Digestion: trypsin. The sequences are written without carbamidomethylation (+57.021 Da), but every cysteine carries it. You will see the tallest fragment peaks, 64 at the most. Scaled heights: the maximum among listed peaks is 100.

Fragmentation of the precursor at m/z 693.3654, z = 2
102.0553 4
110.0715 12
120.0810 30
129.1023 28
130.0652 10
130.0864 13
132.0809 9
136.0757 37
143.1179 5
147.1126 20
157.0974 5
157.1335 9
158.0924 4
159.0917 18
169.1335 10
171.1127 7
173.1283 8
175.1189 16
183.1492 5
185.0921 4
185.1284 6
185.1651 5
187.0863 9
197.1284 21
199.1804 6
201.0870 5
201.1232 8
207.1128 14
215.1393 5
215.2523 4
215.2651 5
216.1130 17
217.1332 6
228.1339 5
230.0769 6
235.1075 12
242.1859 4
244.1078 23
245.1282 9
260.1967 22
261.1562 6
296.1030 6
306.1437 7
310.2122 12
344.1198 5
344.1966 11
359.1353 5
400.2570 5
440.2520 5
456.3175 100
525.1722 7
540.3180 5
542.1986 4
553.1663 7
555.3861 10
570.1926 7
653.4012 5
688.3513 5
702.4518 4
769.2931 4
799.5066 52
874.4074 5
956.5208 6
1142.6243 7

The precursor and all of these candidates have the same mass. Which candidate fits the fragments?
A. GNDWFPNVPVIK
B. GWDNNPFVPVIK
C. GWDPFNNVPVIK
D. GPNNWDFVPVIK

GWDNNPFVPVIK, option B.

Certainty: 99%
Peak identities:
| m/z | ion |
|---|---|
| 120.08 | immonium F |
| 129.10 | y1-H2O |
| 130.09 | y1-NH3 |
| 147.11 | y1 |
| 159.09 | immonium W |
| 169.13 | VP-CO internal |
| 197.13 | VP internal |
| 216.11 | a2 |
| 217.13 | PF-CO internal |
| 230.08 | DN internal |
| 242.19 | y2-H2O |
| 244.11 | b2 |
| 245.13 | PF internal |
| 260.20 | y2 |
| 310.21 | PVI internal |
| 344.12 | DNN internal |
| 344.20 | PFV internal |
| 359.14 | b3 |
| 400.26 | y7++ |
| 456.32 | y4 |
| 540.32 | PFVPV internal |
| 555.39 | y5 |
| 570.19 | b5-NH3 |
| 653.40 | PFVPVI internal |
| 702.45 | y6 |
| 799.51 | y7 |
| 1142.62 | y10 |